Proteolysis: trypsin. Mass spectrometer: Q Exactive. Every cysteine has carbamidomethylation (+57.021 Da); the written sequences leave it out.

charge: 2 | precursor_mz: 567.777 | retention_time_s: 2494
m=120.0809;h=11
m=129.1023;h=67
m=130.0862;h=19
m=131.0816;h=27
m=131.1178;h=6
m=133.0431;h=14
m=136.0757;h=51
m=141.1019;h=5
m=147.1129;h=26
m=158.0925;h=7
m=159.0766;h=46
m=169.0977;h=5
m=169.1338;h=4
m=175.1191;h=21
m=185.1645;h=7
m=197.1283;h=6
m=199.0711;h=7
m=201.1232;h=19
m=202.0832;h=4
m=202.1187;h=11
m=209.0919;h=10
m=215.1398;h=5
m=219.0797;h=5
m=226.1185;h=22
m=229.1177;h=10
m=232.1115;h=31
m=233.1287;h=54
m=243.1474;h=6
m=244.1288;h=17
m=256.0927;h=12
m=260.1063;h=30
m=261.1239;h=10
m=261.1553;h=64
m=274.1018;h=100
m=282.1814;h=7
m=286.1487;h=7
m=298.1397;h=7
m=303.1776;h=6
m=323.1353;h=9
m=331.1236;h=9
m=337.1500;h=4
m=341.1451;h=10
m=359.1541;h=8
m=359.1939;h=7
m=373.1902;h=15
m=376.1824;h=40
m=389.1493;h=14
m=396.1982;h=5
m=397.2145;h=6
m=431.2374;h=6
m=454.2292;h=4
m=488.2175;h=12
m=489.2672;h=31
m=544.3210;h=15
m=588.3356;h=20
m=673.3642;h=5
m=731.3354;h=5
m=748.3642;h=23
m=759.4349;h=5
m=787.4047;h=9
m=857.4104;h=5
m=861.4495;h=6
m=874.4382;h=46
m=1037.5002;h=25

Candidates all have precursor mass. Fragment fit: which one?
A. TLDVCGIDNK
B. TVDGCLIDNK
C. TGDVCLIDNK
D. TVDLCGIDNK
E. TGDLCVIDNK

Which one? E, TGDLCVIDNK.

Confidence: confident, 99%
Peak annotations:
274.1018,b3
129.1023,y1-18
261.1553,y2
159.0766,b2
376.1824,y3
489.2672,y4
131.0816,a2
147.1129,y1
748.3642,y6
588.3356,y5
130.0862,y1-17
244.1288,y2-17
373.1902,int(LCV)
133.0431,immonium C(cam)
389.1493,int(DLC)
256.0927,b3-18
488.2175,int(DLCV)
359.1541,y3-17
861.4495,y7
243.1474,y2-18
731.3354,y6-17